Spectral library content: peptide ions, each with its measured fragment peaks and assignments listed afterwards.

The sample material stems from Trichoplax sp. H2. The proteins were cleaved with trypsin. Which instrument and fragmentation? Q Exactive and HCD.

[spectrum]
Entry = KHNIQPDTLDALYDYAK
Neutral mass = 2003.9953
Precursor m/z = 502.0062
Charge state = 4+
Peak m/z	Rel. Int.	assignment
659.30	1000	y5
201.12	833	y2-NH3
157.13	653
496.24	554	y4
200.14	542	y2-H2O
251.10	518
147.11	501	y1
299.06	495
175.12	492
621.35	470	b5
381.21	469	y3
218.15	457	y2
467.74	440	b8++
581.79	438	b10++
173.13	437
235.11	393
159.09	389
583.30	359
279.10	357
213.09	349
542.24	329	internal PDTLD
281.05	308
776.39	301
797.39	201
314.13	200	internal PDT
199.18	198
442.16	188	internal YDY
183.15	187
229.12	164
493.77	164
530.78	152
604.32	149	b5-NH3
233.16	146
344.14	143
479.22	137
436.23	131
159.08	129
227.17	127
215.14	124
1002.55	123
149.04	123
415.04	122
183.11	121
187.11	118
458.74	112	b8-H2O++
263.10	109
664.31	106
327.13	105
663.31	105
228.13	104
185.09	103
874.44	97
410.23	96
635.81	95
1071.93	89
371.24	84
167.06	84
155.12	82
667.32	81
196.03	79
153.13	74
304.13	73
238.57	73
Estimated confidence: 0.99